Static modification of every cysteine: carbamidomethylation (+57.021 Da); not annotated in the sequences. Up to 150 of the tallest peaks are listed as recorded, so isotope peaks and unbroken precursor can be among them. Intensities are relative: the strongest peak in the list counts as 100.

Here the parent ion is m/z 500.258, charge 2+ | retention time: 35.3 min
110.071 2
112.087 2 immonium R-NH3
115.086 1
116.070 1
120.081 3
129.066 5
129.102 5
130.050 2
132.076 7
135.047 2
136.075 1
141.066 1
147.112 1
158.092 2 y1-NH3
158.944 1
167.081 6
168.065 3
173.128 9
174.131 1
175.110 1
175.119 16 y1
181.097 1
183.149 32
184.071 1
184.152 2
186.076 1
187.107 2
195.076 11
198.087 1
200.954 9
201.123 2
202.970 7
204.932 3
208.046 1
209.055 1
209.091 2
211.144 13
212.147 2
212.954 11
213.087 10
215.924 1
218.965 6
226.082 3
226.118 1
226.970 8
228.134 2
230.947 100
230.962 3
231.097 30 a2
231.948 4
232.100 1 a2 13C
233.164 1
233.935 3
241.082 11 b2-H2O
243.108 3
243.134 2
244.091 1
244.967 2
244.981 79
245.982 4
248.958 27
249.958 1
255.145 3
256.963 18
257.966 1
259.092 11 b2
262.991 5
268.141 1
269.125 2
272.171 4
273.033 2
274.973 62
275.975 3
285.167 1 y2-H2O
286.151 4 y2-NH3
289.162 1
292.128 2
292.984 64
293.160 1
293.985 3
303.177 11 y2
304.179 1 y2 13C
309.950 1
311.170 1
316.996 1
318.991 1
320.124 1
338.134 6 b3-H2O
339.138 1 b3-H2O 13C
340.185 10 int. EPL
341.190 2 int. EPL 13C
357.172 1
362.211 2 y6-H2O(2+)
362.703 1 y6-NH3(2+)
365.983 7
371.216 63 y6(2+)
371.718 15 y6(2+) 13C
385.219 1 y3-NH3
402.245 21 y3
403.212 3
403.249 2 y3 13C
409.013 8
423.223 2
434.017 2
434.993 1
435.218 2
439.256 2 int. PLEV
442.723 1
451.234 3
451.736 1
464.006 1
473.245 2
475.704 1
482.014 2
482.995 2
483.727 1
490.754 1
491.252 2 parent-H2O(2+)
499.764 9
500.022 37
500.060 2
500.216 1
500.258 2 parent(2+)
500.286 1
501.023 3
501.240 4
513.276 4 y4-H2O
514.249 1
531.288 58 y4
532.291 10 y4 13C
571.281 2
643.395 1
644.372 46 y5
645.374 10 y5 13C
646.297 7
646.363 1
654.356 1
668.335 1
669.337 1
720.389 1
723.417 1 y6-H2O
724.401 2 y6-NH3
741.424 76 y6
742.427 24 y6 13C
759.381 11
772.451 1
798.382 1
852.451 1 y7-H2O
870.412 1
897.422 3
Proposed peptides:
* EEPLEVQR (99%)
PTMs: none | Molecular formula: C42H70N12O16 | Monoisotopic mass: 998.5033 Da | Explained intensity: 38% | Backbone bonds with an ion: 6 of 7 | Neutral mass: 998.501 Da | Specificity: one end was not made by the enzyme | Stretches of unproven order: none

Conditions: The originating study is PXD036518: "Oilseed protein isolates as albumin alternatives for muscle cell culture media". The sample: organism: Glycine max; material: soybean protein isolate; extract: alkaline extraction, acid precipitation, soluble at pH 7.2, ultrafiltration 3 kDa. Protein cleavage by trypsin. Peptides were fragmented with HCD and the spectra were recorded on Orbitrap Exploris 480.